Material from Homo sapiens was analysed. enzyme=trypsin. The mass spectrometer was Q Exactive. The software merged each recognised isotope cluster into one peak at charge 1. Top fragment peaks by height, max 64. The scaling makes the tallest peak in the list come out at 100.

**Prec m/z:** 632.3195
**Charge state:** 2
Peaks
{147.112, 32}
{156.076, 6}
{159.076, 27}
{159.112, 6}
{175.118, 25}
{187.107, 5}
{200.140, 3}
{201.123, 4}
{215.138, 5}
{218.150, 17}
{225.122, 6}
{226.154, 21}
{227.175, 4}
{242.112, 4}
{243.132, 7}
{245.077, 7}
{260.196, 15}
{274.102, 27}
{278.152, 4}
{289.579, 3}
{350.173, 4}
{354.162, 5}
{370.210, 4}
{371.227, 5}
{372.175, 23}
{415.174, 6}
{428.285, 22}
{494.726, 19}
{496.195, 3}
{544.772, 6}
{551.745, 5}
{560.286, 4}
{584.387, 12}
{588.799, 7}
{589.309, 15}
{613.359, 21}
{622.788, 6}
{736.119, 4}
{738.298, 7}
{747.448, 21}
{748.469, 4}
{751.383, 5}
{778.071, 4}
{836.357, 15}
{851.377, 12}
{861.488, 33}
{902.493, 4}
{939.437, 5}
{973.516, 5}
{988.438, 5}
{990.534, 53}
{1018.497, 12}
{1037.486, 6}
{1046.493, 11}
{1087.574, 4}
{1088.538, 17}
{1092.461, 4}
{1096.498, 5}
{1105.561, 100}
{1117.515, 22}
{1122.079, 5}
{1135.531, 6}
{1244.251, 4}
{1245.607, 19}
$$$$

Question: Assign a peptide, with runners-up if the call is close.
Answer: SADENYRPLAK
Probability: 99%

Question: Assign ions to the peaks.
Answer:
y1 147.112
y2 218.150
y4 428.285
y5 584.387
y6 747.448
y7 861.488
y8 990.534
y9 1105.561
y10^2 588.799
b2 159.076
b3 274.102
b7 836.357
b9 1046.493
b10 1117.515
y2-18 200.140
y2-17 201.123
y8-17 973.516
y9-17 1088.538
y9-17^2 544.772
a9 1018.497
DE internal 245.077

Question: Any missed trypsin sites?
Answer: No missed sites.

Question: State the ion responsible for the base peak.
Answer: m/z 1105.561: y9, the last 9 residues (DENYRPLAK), charge 1+.